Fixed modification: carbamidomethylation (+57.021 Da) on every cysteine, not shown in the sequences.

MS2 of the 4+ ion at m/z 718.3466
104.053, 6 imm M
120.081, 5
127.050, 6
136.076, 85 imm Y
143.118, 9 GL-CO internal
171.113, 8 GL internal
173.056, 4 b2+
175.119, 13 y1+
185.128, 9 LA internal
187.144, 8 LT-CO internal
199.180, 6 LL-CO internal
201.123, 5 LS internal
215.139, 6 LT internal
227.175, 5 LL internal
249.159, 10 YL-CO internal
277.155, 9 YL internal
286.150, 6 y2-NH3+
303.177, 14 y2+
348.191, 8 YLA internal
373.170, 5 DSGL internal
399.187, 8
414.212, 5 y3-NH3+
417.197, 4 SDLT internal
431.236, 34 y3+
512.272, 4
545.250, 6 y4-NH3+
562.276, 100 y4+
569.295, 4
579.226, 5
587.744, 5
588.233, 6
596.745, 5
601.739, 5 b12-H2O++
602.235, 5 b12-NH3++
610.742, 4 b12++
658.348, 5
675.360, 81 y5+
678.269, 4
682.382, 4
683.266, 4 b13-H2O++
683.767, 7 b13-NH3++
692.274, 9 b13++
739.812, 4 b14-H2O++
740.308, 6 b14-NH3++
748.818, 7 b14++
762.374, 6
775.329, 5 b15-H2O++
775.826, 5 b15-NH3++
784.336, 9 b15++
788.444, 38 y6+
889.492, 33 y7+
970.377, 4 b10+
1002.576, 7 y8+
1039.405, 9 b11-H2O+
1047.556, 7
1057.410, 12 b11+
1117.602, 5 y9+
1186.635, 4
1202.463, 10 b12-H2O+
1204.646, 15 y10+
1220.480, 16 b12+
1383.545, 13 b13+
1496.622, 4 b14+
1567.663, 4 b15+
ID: GDSGLSHSDNSYYLAVSDLTLLMQQR
Estimated confidence: firm, 99%
Elemental formula: C122H192N34O44S
Theoretical neutral mass: 2869.3552 Da
Error: +0.7 ppm
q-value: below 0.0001
Protein's organism: Mus musculus

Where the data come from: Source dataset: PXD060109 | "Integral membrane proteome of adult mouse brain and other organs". Biological source: Mus musculus. Peptides were produced with trypsin as the protease.